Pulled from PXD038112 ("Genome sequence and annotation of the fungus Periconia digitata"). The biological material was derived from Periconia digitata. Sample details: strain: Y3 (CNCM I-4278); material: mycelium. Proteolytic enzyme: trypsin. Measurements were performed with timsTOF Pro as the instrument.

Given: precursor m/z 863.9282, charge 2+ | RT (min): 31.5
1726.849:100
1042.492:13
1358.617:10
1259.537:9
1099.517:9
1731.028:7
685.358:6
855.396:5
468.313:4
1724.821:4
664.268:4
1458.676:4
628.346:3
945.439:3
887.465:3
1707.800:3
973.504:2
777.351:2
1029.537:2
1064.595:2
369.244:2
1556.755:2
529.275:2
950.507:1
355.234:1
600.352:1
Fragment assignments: y(5) (664.268) | y(6) (777.351) | y(8) (945.439) | y(9) (1042.492) | y(10) (1099.517) | y(11) (1259.537) | y(12) (1358.617) | y(14) (1556.755) | b(4) (369.244) | b(5) (468.313) | b(6) (628.346) | b(7) (685.358) | b(10) (950.507) | a(6) (600.352) | parent (1726.849) | internal-GVVV (355.234)
First choice: IGVVVC[+57.0215]GPPALC[+57.0215]DDVR
Estimated confidence: 0.99
Precursor mass error: -7.2 ppm
Bonds covered: 8 of 15
Protein: FAD-binding FR-type domain-containing protein (PDIGIT_LOCUS2282, A0A9W4U7T9)
Location: 644-659
Species: Periconia digitata
Residues whose order the peaks leave open: I1-G2, P9-A10, C12-R16